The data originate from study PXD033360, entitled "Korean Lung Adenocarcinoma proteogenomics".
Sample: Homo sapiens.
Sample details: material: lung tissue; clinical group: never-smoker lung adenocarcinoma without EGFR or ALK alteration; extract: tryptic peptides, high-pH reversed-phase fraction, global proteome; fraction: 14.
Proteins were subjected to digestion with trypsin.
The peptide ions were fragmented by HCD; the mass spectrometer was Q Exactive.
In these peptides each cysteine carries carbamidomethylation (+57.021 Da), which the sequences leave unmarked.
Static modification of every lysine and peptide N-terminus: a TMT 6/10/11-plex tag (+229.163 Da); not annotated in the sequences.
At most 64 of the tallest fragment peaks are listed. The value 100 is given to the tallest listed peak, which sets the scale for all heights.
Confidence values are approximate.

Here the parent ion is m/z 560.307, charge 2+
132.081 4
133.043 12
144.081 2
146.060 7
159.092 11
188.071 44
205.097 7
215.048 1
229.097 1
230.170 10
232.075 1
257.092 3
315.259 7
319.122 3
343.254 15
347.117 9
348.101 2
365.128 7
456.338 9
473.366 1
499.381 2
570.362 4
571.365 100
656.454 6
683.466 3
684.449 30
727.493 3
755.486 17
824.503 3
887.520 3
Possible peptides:
* LLDIACW: high
Mods: only the fixed ones; Molecular formula: C49[13C]4H83N10[15N]O13S; Monoisotopic mass: 1118.5997 Da; Matched intensity: 75%; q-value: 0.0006; Precursor neutral mass: 1118.599 Da; Specificity: one end was not made by the enzyme
Matched peaks:
132.081 4 ?
133.043 12 imm(C(cam))
144.081 2 ?
146.060 7 ?
159.092 11 imm(W)
188.071 44 ?
205.097 7 y1
215.048 1 ?
229.097 1 ?
230.170 10 cleaved tag
232.075 1 internal-AC
257.092 3 ?
315.259 7 a1
319.122 3 ?
343.254 15 b1
347.117 9 y2-H2O
348.101 2 ?
365.128 7 y2
456.338 9 b2
473.366 1 ?
499.381 2 ?
570.362 4 ?
571.365 100 b3
656.454 6 a4
683.466 3 ?
684.449 30 b4
727.493 3 a5
755.486 17 b5
824.503 3 ?
887.520 3 ?